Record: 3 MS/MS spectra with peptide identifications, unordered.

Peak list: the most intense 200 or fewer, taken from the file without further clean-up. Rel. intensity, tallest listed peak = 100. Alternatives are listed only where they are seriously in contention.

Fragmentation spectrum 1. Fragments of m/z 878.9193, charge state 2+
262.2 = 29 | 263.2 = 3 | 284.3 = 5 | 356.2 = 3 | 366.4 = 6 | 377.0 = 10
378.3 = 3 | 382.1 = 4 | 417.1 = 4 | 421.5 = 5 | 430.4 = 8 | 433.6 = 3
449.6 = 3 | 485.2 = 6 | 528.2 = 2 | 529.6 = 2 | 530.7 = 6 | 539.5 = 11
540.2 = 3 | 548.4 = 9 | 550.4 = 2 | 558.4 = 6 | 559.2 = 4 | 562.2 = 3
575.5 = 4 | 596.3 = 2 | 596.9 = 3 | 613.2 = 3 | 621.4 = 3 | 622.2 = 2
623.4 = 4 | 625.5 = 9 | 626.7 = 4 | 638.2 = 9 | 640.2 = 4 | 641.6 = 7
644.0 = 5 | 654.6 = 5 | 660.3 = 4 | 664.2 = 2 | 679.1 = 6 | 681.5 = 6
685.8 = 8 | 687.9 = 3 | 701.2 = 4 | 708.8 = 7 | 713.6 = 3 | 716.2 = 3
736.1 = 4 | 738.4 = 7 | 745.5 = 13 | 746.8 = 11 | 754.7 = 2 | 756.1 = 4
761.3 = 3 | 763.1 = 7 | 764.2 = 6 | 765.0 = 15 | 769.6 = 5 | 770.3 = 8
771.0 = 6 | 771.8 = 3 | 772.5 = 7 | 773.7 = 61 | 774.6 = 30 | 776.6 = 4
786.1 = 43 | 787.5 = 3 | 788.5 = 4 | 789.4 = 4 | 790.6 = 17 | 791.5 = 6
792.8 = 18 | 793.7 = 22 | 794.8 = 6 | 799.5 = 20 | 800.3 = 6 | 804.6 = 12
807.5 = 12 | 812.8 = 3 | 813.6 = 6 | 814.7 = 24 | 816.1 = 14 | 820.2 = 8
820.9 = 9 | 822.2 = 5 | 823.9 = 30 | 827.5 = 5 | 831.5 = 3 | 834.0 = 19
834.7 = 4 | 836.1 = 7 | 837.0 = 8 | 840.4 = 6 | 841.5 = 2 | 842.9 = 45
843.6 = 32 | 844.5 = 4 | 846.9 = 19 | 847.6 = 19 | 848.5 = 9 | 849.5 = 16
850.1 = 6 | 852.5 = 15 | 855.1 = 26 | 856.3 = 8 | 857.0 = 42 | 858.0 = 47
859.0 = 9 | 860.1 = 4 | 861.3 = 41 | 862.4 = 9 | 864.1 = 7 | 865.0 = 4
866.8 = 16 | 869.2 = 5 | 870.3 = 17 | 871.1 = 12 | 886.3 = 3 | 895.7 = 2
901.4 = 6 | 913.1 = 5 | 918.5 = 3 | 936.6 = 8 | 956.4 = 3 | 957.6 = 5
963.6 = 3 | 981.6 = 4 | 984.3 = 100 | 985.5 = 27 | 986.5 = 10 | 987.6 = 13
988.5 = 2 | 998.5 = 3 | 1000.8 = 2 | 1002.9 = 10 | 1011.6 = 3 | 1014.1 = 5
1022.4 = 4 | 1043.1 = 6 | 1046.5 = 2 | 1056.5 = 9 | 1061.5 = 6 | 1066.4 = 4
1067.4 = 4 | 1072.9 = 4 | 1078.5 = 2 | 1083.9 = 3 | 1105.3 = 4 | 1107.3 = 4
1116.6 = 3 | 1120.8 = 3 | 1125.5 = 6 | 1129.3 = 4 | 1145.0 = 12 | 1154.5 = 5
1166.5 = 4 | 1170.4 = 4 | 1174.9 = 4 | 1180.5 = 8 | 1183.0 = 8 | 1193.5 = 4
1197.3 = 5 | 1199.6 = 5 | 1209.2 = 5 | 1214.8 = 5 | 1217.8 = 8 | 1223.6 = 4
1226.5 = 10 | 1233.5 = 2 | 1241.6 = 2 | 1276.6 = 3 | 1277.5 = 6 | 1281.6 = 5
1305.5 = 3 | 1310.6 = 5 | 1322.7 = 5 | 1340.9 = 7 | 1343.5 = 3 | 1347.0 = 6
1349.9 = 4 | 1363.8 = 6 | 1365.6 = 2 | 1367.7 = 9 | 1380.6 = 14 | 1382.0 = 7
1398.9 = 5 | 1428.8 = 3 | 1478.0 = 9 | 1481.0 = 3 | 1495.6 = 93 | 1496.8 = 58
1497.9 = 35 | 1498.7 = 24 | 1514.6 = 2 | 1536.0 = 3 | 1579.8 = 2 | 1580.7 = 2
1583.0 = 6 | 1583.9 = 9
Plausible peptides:
- YVMGNNPADLLAVDSR with a sodium ion in place of a proton (+21.982 Da); the site is not settled, very likely, 90%
Peak assignments: y2 = 262.2, y3 = 377.0, b5-17 = 548.4, y6 = 660.3, y7 = 773.7, y7+i = 774.6, b8 = 847.6, b8+i = 848.5, y9 = 981.6, b9 = 984.3, b9+i = 985.5, y10 = 1078.5, b11-17 = 1193.5, b12 = 1281.6, b13 = 1380.6, b14 = 1495.6, b14+i = 1496.8

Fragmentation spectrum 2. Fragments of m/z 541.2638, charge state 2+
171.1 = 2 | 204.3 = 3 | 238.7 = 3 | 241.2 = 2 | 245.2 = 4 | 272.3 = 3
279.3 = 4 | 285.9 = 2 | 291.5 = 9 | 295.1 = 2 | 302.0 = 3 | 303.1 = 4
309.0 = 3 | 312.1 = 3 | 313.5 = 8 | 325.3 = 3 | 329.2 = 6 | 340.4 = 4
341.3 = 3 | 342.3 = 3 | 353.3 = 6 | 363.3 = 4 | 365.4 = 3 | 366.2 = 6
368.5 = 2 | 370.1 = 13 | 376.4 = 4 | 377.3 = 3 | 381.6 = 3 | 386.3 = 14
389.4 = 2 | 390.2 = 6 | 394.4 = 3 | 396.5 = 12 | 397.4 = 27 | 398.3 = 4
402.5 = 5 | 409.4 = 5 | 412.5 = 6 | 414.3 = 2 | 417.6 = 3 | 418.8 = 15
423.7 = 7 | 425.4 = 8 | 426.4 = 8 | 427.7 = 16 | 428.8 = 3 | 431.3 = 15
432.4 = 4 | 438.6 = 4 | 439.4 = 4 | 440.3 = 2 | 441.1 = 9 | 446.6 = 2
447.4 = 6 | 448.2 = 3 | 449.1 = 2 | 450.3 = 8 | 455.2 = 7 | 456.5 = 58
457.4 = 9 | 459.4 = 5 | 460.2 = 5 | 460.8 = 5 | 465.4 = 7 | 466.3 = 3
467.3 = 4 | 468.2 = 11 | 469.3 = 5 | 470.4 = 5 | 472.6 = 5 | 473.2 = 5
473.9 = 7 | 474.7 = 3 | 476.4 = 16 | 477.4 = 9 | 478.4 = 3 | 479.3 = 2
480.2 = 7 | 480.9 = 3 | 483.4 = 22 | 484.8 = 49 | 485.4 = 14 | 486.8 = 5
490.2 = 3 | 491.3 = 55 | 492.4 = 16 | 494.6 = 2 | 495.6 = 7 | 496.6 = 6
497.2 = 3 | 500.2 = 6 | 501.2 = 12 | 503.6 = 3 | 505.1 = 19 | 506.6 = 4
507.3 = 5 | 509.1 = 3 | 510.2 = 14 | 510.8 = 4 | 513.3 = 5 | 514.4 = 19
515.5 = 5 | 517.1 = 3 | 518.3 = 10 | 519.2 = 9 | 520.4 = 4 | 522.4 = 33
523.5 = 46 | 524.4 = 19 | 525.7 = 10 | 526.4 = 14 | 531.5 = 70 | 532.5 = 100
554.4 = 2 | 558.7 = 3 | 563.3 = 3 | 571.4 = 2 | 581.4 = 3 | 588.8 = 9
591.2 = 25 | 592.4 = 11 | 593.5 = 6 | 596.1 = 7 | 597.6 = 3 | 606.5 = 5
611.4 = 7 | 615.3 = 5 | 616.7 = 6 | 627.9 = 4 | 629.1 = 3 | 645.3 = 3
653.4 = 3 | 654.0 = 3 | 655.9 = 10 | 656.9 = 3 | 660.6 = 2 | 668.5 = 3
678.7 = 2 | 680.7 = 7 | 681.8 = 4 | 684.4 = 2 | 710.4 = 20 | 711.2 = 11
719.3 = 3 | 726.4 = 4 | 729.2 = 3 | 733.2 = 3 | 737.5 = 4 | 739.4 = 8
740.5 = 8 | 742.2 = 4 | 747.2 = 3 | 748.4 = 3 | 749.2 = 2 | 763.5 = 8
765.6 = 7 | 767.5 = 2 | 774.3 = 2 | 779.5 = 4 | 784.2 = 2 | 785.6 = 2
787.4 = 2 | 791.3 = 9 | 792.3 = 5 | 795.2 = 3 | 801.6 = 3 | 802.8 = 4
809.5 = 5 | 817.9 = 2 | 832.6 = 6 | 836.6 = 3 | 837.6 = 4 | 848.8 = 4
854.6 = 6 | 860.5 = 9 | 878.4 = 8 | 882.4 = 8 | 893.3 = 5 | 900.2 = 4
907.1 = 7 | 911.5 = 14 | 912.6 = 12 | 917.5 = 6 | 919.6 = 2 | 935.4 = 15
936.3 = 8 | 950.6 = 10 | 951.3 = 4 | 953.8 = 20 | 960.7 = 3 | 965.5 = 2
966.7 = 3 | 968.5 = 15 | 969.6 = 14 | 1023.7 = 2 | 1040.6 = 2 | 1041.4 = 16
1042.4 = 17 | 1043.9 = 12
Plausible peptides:
- IGGPEDTVSGK + a sodium ion in place of a proton (+21.982 Da) (site open), very likely, 90%
Peak assignments: y2 = 204.3, b4 = 325.3, y9^2 = 456.5, y10^2 = 484.8, y5 = 491.3, y5+i = 492.4, precursor-18^2 = 532.5, b9-18 = 860.5, b9 = 878.4, y9 = 911.5, b10-18 = 917.5, b10 = 935.4, b10+i = 936.3, y10 = 968.5

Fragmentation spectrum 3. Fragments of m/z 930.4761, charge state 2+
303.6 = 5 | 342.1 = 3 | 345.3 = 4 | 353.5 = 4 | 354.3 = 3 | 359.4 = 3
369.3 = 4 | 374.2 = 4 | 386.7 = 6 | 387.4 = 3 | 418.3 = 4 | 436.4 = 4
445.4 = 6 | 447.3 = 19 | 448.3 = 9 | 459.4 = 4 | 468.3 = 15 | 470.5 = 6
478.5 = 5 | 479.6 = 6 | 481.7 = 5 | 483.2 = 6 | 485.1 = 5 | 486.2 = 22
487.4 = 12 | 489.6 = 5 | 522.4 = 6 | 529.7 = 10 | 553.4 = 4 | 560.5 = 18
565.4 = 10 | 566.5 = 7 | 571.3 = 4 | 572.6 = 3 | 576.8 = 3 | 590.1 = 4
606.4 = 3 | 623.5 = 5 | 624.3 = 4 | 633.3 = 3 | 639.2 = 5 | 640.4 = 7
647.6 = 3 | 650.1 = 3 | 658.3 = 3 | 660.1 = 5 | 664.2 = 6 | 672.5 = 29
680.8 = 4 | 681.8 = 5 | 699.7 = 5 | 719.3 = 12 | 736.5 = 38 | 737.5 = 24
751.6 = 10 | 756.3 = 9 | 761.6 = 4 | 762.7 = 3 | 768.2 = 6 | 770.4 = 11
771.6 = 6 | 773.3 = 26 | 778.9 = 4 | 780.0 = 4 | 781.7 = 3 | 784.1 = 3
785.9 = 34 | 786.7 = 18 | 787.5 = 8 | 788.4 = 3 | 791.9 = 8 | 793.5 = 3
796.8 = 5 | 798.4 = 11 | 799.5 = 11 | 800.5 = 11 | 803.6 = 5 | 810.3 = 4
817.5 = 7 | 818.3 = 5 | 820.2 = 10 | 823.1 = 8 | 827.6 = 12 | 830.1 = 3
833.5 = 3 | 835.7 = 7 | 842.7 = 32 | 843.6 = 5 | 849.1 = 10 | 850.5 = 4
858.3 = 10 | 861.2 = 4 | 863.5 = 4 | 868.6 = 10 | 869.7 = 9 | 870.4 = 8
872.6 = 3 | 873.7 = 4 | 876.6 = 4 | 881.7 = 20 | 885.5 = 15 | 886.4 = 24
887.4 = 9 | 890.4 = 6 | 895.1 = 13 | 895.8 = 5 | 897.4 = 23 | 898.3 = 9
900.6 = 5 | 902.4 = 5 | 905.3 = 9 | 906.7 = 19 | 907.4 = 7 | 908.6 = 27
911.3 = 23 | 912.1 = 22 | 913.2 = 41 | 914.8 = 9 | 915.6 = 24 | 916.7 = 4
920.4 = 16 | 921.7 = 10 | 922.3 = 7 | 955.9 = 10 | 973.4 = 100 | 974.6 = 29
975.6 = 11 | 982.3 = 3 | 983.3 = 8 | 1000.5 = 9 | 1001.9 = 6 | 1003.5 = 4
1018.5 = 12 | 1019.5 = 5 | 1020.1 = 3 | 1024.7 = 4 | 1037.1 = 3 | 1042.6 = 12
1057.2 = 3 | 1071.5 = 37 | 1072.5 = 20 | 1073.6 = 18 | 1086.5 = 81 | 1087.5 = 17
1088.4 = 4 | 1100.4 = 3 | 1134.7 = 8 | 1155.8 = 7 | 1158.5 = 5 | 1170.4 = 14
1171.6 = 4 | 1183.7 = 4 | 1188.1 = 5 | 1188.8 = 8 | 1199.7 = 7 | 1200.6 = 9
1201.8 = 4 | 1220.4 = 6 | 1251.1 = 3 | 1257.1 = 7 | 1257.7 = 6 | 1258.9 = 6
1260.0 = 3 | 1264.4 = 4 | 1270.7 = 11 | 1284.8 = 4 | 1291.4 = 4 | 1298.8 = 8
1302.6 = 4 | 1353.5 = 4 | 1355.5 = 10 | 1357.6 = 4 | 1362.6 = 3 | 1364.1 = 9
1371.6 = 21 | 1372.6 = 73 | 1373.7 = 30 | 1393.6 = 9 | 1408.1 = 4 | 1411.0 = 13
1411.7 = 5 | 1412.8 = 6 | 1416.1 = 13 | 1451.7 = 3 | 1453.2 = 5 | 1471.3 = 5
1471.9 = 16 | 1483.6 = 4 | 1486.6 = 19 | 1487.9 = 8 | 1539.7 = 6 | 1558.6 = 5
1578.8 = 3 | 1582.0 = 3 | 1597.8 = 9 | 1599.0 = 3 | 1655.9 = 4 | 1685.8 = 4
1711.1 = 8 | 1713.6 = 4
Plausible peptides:
- DGSAATSDIISGINLAAQR, near certain, 98%
Theoretical neutral mass: 1858.9385 Da; Error: -0.4 ppm; Residues whose order the peaks leave open: D1-S7, I10-S11, A16-R19
Peak assignments: y4 = 445.4, y6 = 672.5, y7 = 785.9, b9-18 = 800.5, y8 = 842.7, y8+i = 843.6, precursor-18^2 = 921.7, b11-18 = 1000.5, b11 = 1018.5, b11+i = 1019.5, y10-18 = 1024.7, y10 = 1042.6, y11 = 1155.8, b13 = 1188.8, y12 = 1270.7, b14-18 = 1284.8, b14 = 1302.6

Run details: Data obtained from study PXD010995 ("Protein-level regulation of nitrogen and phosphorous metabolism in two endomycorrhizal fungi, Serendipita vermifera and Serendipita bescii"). Species sampled: Serendipita vermifera MAFF 305830. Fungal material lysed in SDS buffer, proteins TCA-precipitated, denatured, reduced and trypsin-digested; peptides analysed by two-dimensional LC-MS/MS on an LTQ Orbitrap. The sample was digested using trypsin. Fragment masses are of low resolution, good to about 0.5 m/z.